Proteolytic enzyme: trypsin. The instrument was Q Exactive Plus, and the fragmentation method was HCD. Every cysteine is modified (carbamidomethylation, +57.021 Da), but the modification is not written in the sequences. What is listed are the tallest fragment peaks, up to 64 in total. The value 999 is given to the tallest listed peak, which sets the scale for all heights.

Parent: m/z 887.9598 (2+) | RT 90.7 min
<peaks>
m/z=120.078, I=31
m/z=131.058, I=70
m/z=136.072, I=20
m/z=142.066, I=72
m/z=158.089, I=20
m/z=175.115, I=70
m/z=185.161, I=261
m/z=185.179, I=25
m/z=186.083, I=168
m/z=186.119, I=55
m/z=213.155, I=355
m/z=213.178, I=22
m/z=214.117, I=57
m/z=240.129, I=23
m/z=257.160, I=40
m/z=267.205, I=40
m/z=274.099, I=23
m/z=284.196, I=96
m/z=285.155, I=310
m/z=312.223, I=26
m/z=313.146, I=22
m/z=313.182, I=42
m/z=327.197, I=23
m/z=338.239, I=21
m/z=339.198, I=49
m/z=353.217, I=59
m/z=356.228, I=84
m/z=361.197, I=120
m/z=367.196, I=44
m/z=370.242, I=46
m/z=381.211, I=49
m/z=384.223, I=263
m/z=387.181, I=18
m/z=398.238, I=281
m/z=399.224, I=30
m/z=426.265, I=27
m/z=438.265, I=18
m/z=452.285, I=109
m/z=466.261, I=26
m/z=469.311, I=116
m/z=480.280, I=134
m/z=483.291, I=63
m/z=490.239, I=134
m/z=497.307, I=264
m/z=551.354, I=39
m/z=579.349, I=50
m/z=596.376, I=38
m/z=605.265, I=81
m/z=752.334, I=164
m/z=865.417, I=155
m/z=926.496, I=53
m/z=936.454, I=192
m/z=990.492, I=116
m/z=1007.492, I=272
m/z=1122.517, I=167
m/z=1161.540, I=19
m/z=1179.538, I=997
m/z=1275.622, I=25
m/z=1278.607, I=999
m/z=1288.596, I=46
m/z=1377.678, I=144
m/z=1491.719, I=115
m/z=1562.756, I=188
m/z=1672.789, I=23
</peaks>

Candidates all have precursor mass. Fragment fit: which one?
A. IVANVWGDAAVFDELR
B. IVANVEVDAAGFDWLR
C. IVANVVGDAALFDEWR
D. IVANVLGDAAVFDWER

Best fit: C

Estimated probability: 0.99
Ion assignments:
120.08  imm(F)
214.12  int(NV)
284.20  b3
285.16  int(VAN)
361.20  y2
370.24  a4
381.21  b4-NH3
384.22  int(VANV)
398.24  b4
469.31  a5
480.28  b5-NH3
490.24  y3
497.31  b5
579.35  b6-NH3
596.38  b6
605.27  y4
752.33  y5
865.42  y6
936.45  y7
1007.49  y8
1122.52  y9
1179.54  y10
1278.61  y11
1377.68  y12
1491.72  y13
1562.76  y14